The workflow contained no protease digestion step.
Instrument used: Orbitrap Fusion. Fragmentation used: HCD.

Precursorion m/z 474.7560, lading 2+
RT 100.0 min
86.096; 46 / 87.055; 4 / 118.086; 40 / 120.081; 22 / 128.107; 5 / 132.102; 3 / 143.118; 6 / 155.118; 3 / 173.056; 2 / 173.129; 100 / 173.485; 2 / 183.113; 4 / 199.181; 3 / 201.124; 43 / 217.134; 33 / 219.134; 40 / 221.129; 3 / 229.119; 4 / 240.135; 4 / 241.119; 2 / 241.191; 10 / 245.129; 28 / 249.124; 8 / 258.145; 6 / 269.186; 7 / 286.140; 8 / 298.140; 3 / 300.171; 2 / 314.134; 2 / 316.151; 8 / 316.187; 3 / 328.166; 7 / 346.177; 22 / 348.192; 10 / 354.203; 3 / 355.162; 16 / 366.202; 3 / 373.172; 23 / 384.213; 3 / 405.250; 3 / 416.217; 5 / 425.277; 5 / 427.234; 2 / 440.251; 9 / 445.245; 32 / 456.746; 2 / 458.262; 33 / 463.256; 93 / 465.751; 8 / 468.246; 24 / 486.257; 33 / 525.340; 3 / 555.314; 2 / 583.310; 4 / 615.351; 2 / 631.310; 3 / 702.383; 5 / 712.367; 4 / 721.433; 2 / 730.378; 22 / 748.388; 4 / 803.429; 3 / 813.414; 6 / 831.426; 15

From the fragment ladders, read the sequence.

The precursor is at m/z 474.7560, its charge is 2+, and its neutral mass is 947.497 Da.

From the C-terminus, the y series, with water plus one proton (19.018) as its origin:
y1 118.086: +99.068 = V
y2 219.134: +101.048 = T
y3 366.202: +147.068 = F
y4 463.256: +97.054 = P
y(n) 748.388: +285.132 = a gap that could be E + R, or V + W
What remains between the final y ion and the whole peptide (MH+)? 200.12 = a gap that could be L/I + S, or T + V

b ladder (N-terminus first), start = proton (1.007):
b2 201.124: +200.117 = a gap that could be L/I + S, or T + V
b3 316.151: +115.027 = D
b4 373.172: +57.021 = G
b5 486.257: +113.085 = L/I
b6 583.310: +97.053 = P
b7 730.378: +147.068 = F
b8 831.426: +101.048 = T
How far from the last b ion to MH+ minus water? 99.07 = V

What the steps support is <gap 200.117>DGLPFTV; they leave the rest open. Mass does not tell L from I, so L stands for either.

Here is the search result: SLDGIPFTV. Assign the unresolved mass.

200.117 Da is SL, whose residues add up to 200.116.
Whole peptide: calculated 947.496 Da, measured 947.497.

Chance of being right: 99%
Fragment assignments: 86.096 = immonium L/I, 118.086 = y1, 120.081 = immonium F, 173.056 = int. DG, 173.129 = a2, 183.113 = b2-H2O, 201.124 = b2, 217.134 = int. PF-CO, 219.134 = y2, 221.129 = int. FT-CO, 229.119 = int. LD, 245.129 = int. PF, 249.124 = int. FT, 286.140 = int. LDG, 298.140 = b3-H2O, 316.151 = b3, 328.166 = int. PFT-H2O, 346.177 = int. PFT, 348.192 = y3-H2O, 355.162 = b4-H2O, 366.202 = y3, 373.172 = b4, 445.245 = y4-H2O, 458.262 = a5, 463.256 = y4, 465.751 = precursor-H2O++, 468.246 = b5-H2O, 486.257 = b5, 555.314 = a6, 583.310 = b6, 615.351 = y6-H2O, 702.383 = a7, 712.367 = b7-H2O, 730.378 = b7, 748.388 = y7, 803.429 = a8, 813.414 = b8-H2O, 831.426 = b8